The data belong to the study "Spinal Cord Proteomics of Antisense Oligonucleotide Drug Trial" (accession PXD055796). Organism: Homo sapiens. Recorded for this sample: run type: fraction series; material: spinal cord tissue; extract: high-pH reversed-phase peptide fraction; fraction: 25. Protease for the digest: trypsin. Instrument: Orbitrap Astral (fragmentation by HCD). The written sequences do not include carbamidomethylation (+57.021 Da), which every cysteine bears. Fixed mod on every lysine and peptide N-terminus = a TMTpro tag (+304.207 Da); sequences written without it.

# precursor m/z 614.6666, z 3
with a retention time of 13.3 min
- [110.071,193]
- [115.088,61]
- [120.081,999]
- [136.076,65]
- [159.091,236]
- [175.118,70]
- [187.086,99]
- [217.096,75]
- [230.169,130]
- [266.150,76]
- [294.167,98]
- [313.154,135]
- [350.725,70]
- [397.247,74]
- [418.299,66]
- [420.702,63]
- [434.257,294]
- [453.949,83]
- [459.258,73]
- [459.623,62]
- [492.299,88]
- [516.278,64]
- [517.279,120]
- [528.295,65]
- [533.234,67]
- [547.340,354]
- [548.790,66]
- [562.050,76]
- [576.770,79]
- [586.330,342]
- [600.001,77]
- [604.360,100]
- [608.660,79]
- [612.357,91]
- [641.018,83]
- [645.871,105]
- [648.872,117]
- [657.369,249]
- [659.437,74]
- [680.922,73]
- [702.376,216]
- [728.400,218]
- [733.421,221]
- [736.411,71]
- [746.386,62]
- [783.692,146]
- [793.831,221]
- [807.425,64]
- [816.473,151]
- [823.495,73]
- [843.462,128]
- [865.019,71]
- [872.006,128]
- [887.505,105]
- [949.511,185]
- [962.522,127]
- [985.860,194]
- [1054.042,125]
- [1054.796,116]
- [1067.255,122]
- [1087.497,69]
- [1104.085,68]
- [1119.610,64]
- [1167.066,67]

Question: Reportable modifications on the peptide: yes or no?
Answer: Negative.

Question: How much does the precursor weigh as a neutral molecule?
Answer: 1840.978 Da, the result of (m/z minus 1.00728) times 3.

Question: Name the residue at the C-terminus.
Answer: The residue is arginine (R).

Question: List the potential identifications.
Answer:
1. EIWFSFAAPTNVR, 99%

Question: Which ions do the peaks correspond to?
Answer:
ion	m/z
Imm-F	120.081
Imm-W	159.091
y1	175.118
b1	434.257
b2	547.340
y5	586.330
precursor-H2O^3	608.660
y6	657.369
y7	728.400
b3	733.421
b5-H2O	949.511